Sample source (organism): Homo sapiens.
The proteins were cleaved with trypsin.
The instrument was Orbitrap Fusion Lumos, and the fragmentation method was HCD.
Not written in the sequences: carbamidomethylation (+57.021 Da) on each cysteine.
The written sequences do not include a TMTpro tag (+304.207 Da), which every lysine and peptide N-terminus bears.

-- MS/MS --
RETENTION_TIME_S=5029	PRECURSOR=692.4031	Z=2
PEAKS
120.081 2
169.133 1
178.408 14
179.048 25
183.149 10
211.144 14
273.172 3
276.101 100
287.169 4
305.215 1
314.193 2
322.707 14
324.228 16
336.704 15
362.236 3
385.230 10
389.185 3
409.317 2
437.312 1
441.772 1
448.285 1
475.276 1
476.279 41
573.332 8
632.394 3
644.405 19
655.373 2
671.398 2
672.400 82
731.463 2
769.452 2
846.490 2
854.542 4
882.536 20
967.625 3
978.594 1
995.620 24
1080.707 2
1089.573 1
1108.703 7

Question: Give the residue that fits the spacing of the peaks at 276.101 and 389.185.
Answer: The two peaks differ by 113.084; this matches leucine or isoleucine (L/I), residue mass 113.084.

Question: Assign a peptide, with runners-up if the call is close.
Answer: GNPVPILIPC (0.99)

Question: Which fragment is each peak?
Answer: y1+ = 179.048, y2+ = 276.101, y3+ = 389.185, b1+ = 362.236, b2+ = 476.279, b3+ = 573.332, b4+ = 672.400, b5+ = 769.452, b6+ = 882.536, b7+ = 995.620, b8+ = 1108.703, b4-NH3+ = 655.373, b7-NH3+ = 978.594, a2+ = 448.285, a4+ = 644.405, a6+ = 854.542, a7+ = 967.625, a8+ = 1080.707, internal-PI-CO = 183.149, internal-PI = 211.144, internal-PIL = 324.228, internal-PILI = 437.312, cleaved tag = 305.215

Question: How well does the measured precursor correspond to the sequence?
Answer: The deviation from the calculated m/z of 692.4031 is 0.0 ppm.

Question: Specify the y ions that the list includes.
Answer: y1, y2 and y3.

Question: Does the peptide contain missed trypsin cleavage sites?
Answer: No.

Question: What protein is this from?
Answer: Methylated-DNA--protein-cysteine methyltransferase (MGMT, P16455), residues 136 to 145.